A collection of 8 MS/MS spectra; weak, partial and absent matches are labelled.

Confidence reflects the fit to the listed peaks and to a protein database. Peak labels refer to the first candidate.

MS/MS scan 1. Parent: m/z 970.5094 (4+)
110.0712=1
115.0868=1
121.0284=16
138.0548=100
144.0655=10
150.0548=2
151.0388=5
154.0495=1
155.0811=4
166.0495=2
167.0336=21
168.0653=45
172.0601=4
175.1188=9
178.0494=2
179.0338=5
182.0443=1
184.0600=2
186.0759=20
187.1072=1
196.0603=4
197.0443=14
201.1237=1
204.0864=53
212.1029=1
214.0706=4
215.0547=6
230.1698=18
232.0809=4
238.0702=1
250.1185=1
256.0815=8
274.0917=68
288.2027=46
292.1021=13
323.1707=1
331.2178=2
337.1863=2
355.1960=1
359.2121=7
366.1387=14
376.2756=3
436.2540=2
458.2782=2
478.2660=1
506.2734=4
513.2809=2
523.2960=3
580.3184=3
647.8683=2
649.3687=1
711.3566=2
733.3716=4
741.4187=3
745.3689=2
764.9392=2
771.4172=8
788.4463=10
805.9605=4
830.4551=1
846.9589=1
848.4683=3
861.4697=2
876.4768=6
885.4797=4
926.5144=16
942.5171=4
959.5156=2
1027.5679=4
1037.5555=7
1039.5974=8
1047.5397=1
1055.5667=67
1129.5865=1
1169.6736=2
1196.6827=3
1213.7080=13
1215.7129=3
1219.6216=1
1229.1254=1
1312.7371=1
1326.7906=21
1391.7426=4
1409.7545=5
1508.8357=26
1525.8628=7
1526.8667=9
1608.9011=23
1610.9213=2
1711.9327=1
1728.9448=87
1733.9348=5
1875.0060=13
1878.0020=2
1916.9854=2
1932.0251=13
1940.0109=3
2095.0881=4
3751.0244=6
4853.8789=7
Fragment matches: 175.1188 y1 +R; 288.2027 y2 +L; 1213.7080 y8; 1326.7906 y9 +I; 359.2121 b1 +[+229.1629]-E; 458.2782 b2 +V; 788.4463 b5 +SSR; 1196.6827 y8-NH3; 771.4172 b5-NH3; 1055.5667 b8-H3PO4; 1409.7545 b12-H3PO4; 745.3689 b12-H2O(2+); 1508.8357 b13-H3PO4; 876.4768 b16-H3PO4(2+); 331.2178 a1; 1940.0109 precursor(2+); 355.1960 int(PGLS); 926.5144 int(PNK[+229.1629]IED); 230.1698 cleaved tag
Likeliest peptide: [+229.1629]-EVSSRPST[+79.9663]PGLSVVSGISATSEDIPNK[+229.1629]IEDLR, 50%; [+229.1629]-EVSSRPS[+79.9663]TPGLSVVSGISATSEDIPNK[+229.1629]IEDLR, 25%; [+229.1629]-EVSSRPSTPGLS[+79.9663]VVSGISATSEDIPNK[+229.1629]IEDLR, 5%; [+229.1629]-EVSSRPSTPGLSVVS[+79.9663]GISATSEDIPNK[+229.1629]IEDLR, 5%
Measured neutral mass: 3878.008 Da

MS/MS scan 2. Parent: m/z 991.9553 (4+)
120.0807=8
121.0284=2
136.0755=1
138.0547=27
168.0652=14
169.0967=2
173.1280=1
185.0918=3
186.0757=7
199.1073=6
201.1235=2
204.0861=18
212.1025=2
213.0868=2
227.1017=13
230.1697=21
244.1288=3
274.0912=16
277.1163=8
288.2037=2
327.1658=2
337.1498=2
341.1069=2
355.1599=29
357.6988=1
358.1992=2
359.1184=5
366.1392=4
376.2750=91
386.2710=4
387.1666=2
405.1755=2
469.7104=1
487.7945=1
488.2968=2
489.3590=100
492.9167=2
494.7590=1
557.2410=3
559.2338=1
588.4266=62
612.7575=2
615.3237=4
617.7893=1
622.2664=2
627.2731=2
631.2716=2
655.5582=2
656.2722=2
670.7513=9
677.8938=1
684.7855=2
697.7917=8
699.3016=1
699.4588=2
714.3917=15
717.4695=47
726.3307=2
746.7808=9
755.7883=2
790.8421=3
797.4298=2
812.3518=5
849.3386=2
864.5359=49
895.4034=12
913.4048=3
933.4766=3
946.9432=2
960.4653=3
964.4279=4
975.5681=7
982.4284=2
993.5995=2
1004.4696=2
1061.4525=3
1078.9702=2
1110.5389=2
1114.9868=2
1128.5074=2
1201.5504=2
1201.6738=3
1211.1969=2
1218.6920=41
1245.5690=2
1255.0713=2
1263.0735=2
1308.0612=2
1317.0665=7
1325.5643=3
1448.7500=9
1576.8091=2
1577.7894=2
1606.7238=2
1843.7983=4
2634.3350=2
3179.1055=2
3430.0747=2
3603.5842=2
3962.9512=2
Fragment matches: 376.2750 y1 +K[+229.1629]; 489.3590 y2 +I; 588.4266 y3 +V; 717.4695 y4 +E; 864.5359 y5 +F; 1218.6920 y8 +PEQ; 1448.7500 y10 +DD; 1576.8091 y11 +Q; 386.2710 b1 +[+229.1629]-R; 670.7513 b8(2+); 699.4588 y4-H2O; 975.5681 y6-NH3; 487.7945 y6-H2O(2+); 1201.6738 y8-NH3; 615.3237 b3-H3PO4; 714.3917 b4-H3PO4; 357.6988 b4-H3PO4(2+); 895.4034 b5-H2O; 982.4284 b6-H3PO4; 557.2410 b7-H3PO4(2+); 755.7883 b10-H2O(2+); 173.1280 int(VT-CO); 185.0918 int(DP-CO); 199.1073 int(PE-CO); 201.1235 int(VT); 213.0868 int(DP); 227.1017 int(PE); 277.1163 int(FE); 337.1498 int(PEQ-H2O); 355.1599 int(PEQ); 359.1184 int(QDD); 387.1666 int(EQF-H2O); 405.1755 int(EQF); 631.2716 int(PEQFE); 120.0807 imm F; 230.1697 cleaved tag; 488.2968 y6-H2O(2+) iso1
Likeliest peptide: [+229.1629]-RC[+57.0215]S[+79.9663]VTS[+79.9663]MESTVSSGTQTTVQDDPEQFEVIK[+229.1629], 60%; [+229.1629]-RC[+57.0215]S[+79.9663]VT[+79.9663]SMESTVSSGTQTTVQDDPEQFEVIK[+229.1629], 40%
Measured neutral mass: 3963.792 Da

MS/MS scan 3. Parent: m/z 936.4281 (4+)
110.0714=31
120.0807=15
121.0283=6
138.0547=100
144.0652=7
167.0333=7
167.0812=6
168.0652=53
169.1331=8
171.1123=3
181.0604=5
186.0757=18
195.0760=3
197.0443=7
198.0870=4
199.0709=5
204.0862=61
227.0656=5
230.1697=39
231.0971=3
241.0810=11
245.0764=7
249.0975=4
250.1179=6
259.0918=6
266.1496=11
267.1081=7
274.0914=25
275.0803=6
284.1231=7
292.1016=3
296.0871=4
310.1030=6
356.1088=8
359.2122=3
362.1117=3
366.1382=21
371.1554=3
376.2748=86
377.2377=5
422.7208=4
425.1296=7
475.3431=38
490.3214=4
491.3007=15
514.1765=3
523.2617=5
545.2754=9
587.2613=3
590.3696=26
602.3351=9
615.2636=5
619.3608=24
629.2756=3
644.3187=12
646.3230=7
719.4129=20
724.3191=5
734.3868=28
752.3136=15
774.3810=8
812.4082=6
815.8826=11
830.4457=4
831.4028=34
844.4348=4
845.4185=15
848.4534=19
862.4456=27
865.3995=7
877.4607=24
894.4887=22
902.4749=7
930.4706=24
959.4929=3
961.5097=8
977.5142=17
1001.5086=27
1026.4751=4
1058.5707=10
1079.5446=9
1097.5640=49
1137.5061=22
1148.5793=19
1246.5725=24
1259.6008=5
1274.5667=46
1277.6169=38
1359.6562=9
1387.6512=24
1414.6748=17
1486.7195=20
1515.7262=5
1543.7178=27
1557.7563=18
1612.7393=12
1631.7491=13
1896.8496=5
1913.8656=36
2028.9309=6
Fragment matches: 376.2748 y1 +K[+229.1629]; 491.3007 y2 +D; 619.3608 y3 +Q; 734.3868 y4 +D; 862.4456 y5 +Q; 961.5097 y6 +V; 1058.5707 y7 +P; 359.2122 b1 +[+229.1629]-E; 545.2754 b3 +GE; 646.3230 b4 +T; 774.3810 b5 +Q; 831.4028 b6 +G; 930.4706 b7 +V; 1001.5086 b8 +A; 1148.5793 b9 +F; 1277.6169 b10 +E; 1414.6748 b11 +H; 1543.7178 b12 +E; 815.8826 b13(2+) +S; 1913.8656 b16 +PAD; 602.3351 y3-NH3; 844.4348 y5-H2O; 845.4185 y5-NH3; 422.7208 y5-H2O(2+); 1259.6008 b10-H2O; 1612.7393 b13-H2O; 1896.8496 b16-NH3; 902.4749 a7; 1515.7262 a12; 284.1231 int(PAD); 371.1554 int(SPAD); 110.0714 imm H; 120.0807 imm F; 230.1697 cleaved tag
Likeliest peptide: [+229.1629]-EGETQGVAFEHESPADFQNSQS[+79.9663]PVQDQDK[+229.1629], 70%; [+229.1629]-EGETQGVAFEHESPADFQNS[+79.9663]QSPVQDQDK[+229.1629], 25%
Measured neutral mass: 3741.683 Da

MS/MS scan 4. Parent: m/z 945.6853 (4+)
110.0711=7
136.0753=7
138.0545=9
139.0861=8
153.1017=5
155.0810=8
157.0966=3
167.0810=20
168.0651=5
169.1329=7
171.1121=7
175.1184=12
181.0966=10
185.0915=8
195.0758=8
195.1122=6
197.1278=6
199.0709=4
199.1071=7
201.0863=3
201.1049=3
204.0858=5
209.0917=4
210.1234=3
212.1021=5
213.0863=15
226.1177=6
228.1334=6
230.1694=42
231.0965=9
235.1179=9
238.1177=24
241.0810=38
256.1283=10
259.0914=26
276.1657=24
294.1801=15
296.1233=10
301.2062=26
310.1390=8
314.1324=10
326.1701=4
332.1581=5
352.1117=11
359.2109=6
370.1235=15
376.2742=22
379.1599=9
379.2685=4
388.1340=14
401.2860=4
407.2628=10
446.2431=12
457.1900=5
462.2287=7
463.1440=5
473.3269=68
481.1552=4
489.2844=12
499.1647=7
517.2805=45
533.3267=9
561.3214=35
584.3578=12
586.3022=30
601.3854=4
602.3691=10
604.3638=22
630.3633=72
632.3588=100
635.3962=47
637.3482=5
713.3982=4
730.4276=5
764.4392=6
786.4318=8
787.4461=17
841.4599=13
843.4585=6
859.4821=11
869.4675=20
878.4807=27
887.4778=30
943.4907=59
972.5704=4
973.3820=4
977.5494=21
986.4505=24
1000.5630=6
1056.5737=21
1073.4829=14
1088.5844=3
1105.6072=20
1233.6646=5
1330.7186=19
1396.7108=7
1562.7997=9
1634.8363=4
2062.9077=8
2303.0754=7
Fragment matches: 175.1184 y1 +R; 401.2860 y3 +LL; 635.3962 y5 +PH; 764.4392 y6 +E; 878.4807 y7 +N; 977.5494 y8 +V; 1105.6072 y9 +Q; 1233.6646 y10 +Q; 1330.7186 y11 +P; 301.2062 b1 +[+229.1629]-A; 561.3214 b3 +PY; 632.3588 b4 +A; 786.4318 b6 +PG; 887.4778 b7 +T; 1000.5630 b8 +L; 1088.5844 y9-NH3; 1562.7997 y13-H3PO4; 869.4675 b7-H2O; 533.3267 a3; 604.3638 a4; 859.4821 a7; 972.5704 a8; 226.1177 int(APG); 238.1177 int(PGT-H2O); 256.1283 int(PGT); 310.1390 int(PPD); 326.1701 int(LPD); 332.1581 int(PYA); 110.0711 imm H; 136.0753 imm Y; 230.1694 cleaved tag
Likeliest peptide: [+229.1629]-APYAPGTLPDS[+79.9663]PPDSGSEAYS[+79.9663]PQQVNEPHLLR, 60%; [+229.1629]-APYAPGTLPDSPPDSGS[+79.9663]EAYS[+79.9663]PQQVNEPHLLR, 10%; [+229.1629]-APYAPGTLPDSPPDS[+79.9663]GSEAYS[+79.9663]PQQVNEPHLLR, 10%; [+229.1629]-APYAPGTLPDS[+79.9663]PPDS[+79.9663]GSEAYSPQQVNEPHLLR, 5%
Measured neutral mass: 3778.712 Da

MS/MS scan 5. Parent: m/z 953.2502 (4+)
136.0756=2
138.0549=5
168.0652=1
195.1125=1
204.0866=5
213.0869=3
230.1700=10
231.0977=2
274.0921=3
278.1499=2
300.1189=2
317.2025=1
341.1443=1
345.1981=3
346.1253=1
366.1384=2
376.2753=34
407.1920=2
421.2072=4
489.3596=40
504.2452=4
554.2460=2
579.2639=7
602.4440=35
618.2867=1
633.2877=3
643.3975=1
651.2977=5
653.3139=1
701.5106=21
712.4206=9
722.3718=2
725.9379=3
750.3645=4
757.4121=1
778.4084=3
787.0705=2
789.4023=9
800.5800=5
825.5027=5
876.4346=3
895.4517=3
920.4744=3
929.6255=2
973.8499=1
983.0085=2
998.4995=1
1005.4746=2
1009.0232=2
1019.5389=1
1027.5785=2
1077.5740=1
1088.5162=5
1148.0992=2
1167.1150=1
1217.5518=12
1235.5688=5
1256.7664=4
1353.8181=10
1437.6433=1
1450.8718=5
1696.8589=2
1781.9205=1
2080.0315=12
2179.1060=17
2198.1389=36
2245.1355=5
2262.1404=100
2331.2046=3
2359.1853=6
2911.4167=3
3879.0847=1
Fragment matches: 376.2753 y1 +K[+229.1629]; 489.3596 y2 +I; 602.4440 y3 +L; 701.5106 y4 +V; 800.5800 y5 +V; 929.6255 y6 +E; 1256.7664 y9 +PET; 1353.8181 y10 +P; 1450.8718 y11 +P; 725.9379 y11(2+); 345.1981 b1 +[+229.1629]-D; 579.2639 b3 +M[+15.9949]S; 789.4023 b5 +PL; 876.4346 b6 +S; 1005.4746 b7 +E; 1235.5688 b9 +TE; 1437.6433 b11 +MA; 983.0085 b14(2+) +LGK[+229.1629]; 2080.0315 b15 +D; 2179.1060 b16 +V; 1088.5162 b8-H2O; 1217.5518 b9-H2O; 2262.1404 b17-H3PO4; 2359.1853 b18-H3PO4; 317.2025 a1; 195.1125 int(PP); 213.0869 int(ET-H2O); 231.0977 int(ET); 421.2072 int(PPPE); 554.2460 int(PPETE); 643.3975 int(LGK[+229.1629]D); 651.2977 int(PPPETE); 653.3139 int(PPETEV); 230.1700 cleaved tag
Likeliest peptide: [+229.1629]-DM[+15.9949]SPLSETEMALGK[+229.1629]DVT[+79.9663]PPPETEVVLIK[+229.1629], 99%
Formula: C156[13C]12H281N33[15N]3O56PS2; Measured neutral mass: 3808.972 Da; Residues whose order the peaks leave open: M2-S3, P4-L5, T8-E9, M10-A11, L12-K14, P20-T22

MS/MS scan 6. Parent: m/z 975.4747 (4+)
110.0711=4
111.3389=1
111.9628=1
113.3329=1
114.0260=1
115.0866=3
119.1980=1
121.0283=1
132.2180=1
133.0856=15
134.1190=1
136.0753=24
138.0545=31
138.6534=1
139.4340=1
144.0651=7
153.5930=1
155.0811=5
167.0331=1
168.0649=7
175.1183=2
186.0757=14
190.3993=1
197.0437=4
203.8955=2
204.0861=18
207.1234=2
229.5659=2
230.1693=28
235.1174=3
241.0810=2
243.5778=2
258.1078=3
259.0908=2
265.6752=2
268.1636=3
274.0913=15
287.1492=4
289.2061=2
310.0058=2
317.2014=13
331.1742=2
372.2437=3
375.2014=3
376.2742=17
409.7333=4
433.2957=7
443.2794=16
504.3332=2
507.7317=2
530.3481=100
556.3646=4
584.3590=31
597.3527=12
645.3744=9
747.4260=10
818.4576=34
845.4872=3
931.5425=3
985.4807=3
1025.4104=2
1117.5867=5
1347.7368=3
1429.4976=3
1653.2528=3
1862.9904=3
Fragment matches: 376.2742 y1 +K[+229.1629]; 433.2957 y2 +G; 530.3481 y3 +P; 265.6752 y3(2+); 645.3744 y4 +D; 845.4872 y6 +SL; 317.2014 b1 +[+229.1629]-S; 584.3590 b4 +PGL; 747.4260 b5 +Y; 818.4576 b6 +A; 931.5425 b7 +I; 289.2061 a1; 443.2794 a3; 556.3646 a4; 155.0811 int(PG); 207.1234 int(PH-CO); 235.1174 int(PH); 241.0810 int(EE-H2O); 258.1078 int(EQ); 259.0908 int(EE); 268.1636 int(PGL); 110.0711 imm H; 136.0753 imm Y; 230.1693 cleaved tag
Likeliest peptide: [+229.1629]-SPGLYAIGYEEC[+57.0215]IERPLS[+79.9663]PHMEQSSLDPGK[+229.1629], 55%; [+229.1629]-SPGLYAIGYEEC[+57.0215]IERPLSPHMEQS[+79.9663]SLDPGK[+229.1629], 20%; [+229.1629]-SPGLYAIGY[+79.9663]EEC[+57.0215]IERPLSPHMEQSSLDPGK[+229.1629], 15%
Measured neutral mass: 3897.870 Da

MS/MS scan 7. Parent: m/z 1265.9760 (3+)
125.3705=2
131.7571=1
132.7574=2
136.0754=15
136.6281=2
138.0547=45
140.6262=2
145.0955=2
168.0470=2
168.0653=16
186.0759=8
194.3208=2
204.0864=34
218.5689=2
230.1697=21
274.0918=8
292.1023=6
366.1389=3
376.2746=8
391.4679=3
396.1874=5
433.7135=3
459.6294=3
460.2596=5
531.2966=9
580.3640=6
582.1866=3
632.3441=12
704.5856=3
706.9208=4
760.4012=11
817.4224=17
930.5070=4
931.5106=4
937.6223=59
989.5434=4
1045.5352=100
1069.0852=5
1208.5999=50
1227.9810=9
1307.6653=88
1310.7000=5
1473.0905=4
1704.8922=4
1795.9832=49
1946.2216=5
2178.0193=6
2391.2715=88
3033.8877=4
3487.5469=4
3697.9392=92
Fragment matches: 376.2746 y1 +K[+229.1629]; 580.3640 y3 +GF; 937.6223 y4 +K[+229.1629]; 1795.9832 y12; 460.2596 b2 +[+229.1629]-TE; 531.2966 b3 +A; 632.3441 b4 +T; 760.4012 b5 +Q; 817.4224 b6 +G; 930.5070 b7 +L; 1045.5352 b8 +D; 1208.5999 b9 +Y; 1307.6653 b10 +V; 989.5434 y14-H3PO4(2+); 2391.2715 y19-H3PO4; 136.0754 imm Y; 230.1697 cleaved tag; 931.5106 b7 iso1
Likeliest peptide: [+229.1629]-TEATQGLDYVPSAGTIS[+79.9663]PTSSLEEDK[+229.1629]GFK[+229.1629], 95%
Formula: C155[13C]12H267N35[15N]3O59P; Measured neutral mass: 3794.906 Da; Residues whose order the peaks leave open: T1-E2, P11-S17, P18-D25, G27-F28

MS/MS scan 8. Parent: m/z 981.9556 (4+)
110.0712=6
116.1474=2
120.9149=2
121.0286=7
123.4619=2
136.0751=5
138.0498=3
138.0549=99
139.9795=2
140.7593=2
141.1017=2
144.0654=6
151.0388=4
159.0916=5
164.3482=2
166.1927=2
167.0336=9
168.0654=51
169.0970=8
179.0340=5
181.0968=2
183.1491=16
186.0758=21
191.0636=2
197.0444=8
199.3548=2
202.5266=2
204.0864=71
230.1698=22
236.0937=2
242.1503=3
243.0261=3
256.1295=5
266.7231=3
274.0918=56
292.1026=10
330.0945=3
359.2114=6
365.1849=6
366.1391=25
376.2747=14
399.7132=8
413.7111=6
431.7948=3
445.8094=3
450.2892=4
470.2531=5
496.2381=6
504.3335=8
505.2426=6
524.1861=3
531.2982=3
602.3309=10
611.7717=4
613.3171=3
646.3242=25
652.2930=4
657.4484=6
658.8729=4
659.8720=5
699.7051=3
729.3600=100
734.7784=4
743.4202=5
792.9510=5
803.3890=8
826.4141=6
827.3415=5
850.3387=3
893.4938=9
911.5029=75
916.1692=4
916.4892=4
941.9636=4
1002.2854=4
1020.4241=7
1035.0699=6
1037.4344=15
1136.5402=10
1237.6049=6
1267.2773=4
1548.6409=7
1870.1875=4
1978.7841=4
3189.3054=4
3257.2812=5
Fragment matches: 1037.4344 y9; 1548.6409 y14; 359.2114 b1 +[+229.1629]-E; 531.2982 b3 +AT; 646.3242 b4 +D; 827.3415 b5 +T[+79.9663]; 1136.5402 b8 +PIV; 729.3600 b5-H3PO4; 826.4141 b6-H3PO4; 256.1295 int(PAS); 110.0712 imm H; 136.0751 imm Y; 230.1698 cleaved tag
Likeliest peptide: [+229.1629]-EATDT[+79.9663]PIVIQPASATETTQLTADSHPSYHTDGFN, 60%
Measured neutral mass: 3923.793 Da

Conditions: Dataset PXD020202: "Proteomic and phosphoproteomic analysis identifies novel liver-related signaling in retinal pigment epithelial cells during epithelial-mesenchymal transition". Sample species: Homo sapiens. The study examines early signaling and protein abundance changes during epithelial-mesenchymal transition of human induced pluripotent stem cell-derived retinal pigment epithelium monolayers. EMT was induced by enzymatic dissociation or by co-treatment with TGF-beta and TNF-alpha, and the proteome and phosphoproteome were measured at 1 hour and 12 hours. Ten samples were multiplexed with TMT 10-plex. Digestion of the proteins employed trypsin. Mass spectrometer used: Q Exactive. Multiply charged fragments may be listed at their singly charged m/z, since the data were charge-deconvoluted.